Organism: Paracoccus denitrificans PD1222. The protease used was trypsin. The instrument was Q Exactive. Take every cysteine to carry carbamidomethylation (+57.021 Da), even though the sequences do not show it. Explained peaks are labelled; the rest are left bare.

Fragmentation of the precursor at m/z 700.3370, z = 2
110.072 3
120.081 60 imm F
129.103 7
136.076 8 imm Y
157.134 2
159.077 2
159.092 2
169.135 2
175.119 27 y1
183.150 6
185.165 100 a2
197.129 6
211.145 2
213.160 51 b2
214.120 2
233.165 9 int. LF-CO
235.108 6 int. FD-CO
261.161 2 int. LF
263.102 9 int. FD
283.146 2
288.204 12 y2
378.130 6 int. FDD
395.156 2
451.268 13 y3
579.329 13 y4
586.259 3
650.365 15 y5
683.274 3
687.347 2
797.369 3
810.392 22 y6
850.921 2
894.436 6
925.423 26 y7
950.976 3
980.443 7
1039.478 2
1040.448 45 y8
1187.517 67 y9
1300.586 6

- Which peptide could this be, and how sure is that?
  #1 VLFDDCAQYLR	99%

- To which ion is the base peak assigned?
  The peak at m/z 185.165 is a2: the first 2 residues (VL), charge 1+, minus CO.

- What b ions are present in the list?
  b2.

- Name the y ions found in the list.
  y1, y2, y3, y4, y5, y6, y7, y8 and y9.